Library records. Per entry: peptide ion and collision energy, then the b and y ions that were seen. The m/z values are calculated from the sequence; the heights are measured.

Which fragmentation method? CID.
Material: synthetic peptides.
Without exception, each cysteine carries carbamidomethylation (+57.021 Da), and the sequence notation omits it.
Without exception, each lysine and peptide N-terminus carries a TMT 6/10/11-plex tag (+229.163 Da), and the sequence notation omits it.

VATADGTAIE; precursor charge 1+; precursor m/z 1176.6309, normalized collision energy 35
MZ:329.239; abundance:20; ann:b1 | MZ:400.276; abundance:130; ann:b2
MZ:501.323; abundance:130; ann:b3 | MZ:572.361; abundance:110; ann:b4
MZ:687.387; abundance:1000; ann:b5 | MZ:744.409; abundance:100; ann:b6
MZ:845.457; abundance:290; ann:b7 | MZ:848.400; abundance:20; ann:y9
MZ:916.494; abundance:410; ann:b8 | MZ:1029.578; abundance:300; ann:b9

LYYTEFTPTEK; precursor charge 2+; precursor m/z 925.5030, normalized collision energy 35
MZ:343.254; abundance:240; ann:b1 | MZ:376.276; abundance:210; ann:y1
MZ:476.271; abundance:170; ann:y6(2+) | MZ:505.318; abundance:120; ann:y2
MZ:506.318; abundance:270; ann:b2 | MZ:540.792; abundance:30; ann:y7(2+)
MZ:591.316; abundance:30; ann:y8(2+) | MZ:606.366; abundance:100; ann:y3
MZ:669.381; abundance:340; ann:b3 | MZ:703.419; abundance:1000; ann:y4
MZ:754.380; abundance:70; ann:y10(2+) | MZ:770.429; abundance:300; ann:b4
MZ:804.466; abundance:430; ann:y5 | MZ:899.471; abundance:550; ann:b5
MZ:951.535; abundance:400; ann:y6 | MZ:1046.540; abundance:430; ann:b6
MZ:1080.578; abundance:210; ann:y7 | MZ:1147.587; abundance:580; ann:b7
MZ:1181.625; abundance:370; ann:y8 | MZ:1244.640; abundance:20; ann:b8
MZ:1344.688; abundance:290; ann:y9 | MZ:1345.688; abundance:150; ann:b9
MZ:1474.730; abundance:190; ann:b10 | MZ:1507.752; abundance:260; ann:y10

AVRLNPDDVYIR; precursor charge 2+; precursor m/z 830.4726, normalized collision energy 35
MZ:288.203; abundance:10; ann:y2 | MZ:301.207; abundance:40; ann:b1
MZ:400.276; abundance:20; ann:b2 | MZ:451.266; abundance:30; ann:y3
MZ:498.295; abundance:30; ann:b7(2+) | MZ:550.335; abundance:1000; ann:y4
MZ:556.377; abundance:140; ann:b3 | MZ:605.343; abundance:70; ann:b9(2+)
MZ:630.838; abundance:20; ann:y10(2+) | MZ:665.362; abundance:650; ann:y5
MZ:669.461; abundance:20; ann:b4 | MZ:680.373; abundance:20; ann:y11(2+)
MZ:686.875; abundance:150; ann:b10(2+) | MZ:743.417; abundance:120; ann:b11(2+)
MZ:780.389; abundance:110; ann:y6 | MZ:783.504; abundance:60; ann:b5
MZ:877.441; abundance:50; ann:y7 | MZ:880.557; abundance:10; ann:b6
MZ:991.484; abundance:30; ann:y8 | MZ:995.584; abundance:640; ann:b7
MZ:1104.568; abundance:60; ann:y9 | MZ:1110.610; abundance:990; ann:b8
MZ:1209.679; abundance:40; ann:b9 | MZ:1372.742; abundance:50; ann:b10
MZ:1485.826; abundance:150; ann:b11

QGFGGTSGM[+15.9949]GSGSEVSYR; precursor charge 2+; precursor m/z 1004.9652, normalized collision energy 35
MZ:338.182; abundance:69; ann:y2 | MZ:358.229; abundance:552; ann:b1
MZ:415.250; abundance:345; ann:b2 | MZ:425.214; abundance:310; ann:y3
MZ:524.283; abundance:862; ann:y4 | MZ:562.319; abundance:689; ann:b3
MZ:619.340; abundance:345; ann:b4 | MZ:653.325; abundance:207; ann:y5
MZ:676.362; abundance:310; ann:b5 | MZ:724.310; abundance:34; ann:y15(2+)
MZ:740.357; abundance:103; ann:y6 | MZ:777.409; abundance:552; ann:b6
MZ:797.379; abundance:379; ann:y7 | MZ:864.441; abundance:414; ann:b7
MZ:884.411; abundance:207; ann:y8 | MZ:921.463; abundance:379; ann:b8
MZ:941.432; abundance:1000; ann:y9 | MZ:1068.498; abundance:241; ann:b9
MZ:1088.468; abundance:69; ann:y10 | MZ:1125.520; abundance:103; ann:b10
MZ:1145.489; abundance:207; ann:y11 | MZ:1212.552; abundance:172; ann:b11
MZ:1232.521; abundance:241; ann:y12 | MZ:1269.573; abundance:241; ann:b12
MZ:1333.569; abundance:103; ann:y13 | MZ:1356.605; abundance:103; ann:b13
MZ:1390.590; abundance:138; ann:y14 | MZ:1447.612; abundance:310; ann:y15
MZ:1485.648; abundance:414; ann:b14 | MZ:1584.716; abundance:276; ann:b15
MZ:1594.680; abundance:103; ann:y16 | MZ:1651.702; abundance:448; ann:y17
MZ:1671.748; abundance:103; ann:b16 | MZ:1834.812; abundance:138; ann:b17

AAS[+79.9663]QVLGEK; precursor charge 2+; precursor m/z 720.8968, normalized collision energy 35
MZ:301.207; abundance:210; ann:b1 | MZ:338.216; abundance:10; ann:y4(2+)
MZ:372.244; abundance:290; ann:b2 | MZ:376.276; abundance:840; ann:y1
MZ:505.318; abundance:270; ann:y2 | MZ:539.243; abundance:40; ann:b3
MZ:562.340; abundance:1000; ann:y3 | MZ:667.301; abundance:190; ann:b4
MZ:675.424; abundance:910; ann:y4 | MZ:766.370; abundance:440; ann:b5
MZ:774.492; abundance:340; ann:y5 | MZ:879.454; abundance:540; ann:b6
MZ:902.551; abundance:790; ann:y6 | MZ:936.475; abundance:90; ann:b7
MZ:1065.518; abundance:410; ann:b8 | MZ:1069.549; abundance:130; ann:y7
MZ:1140.586; abundance:100; ann:y8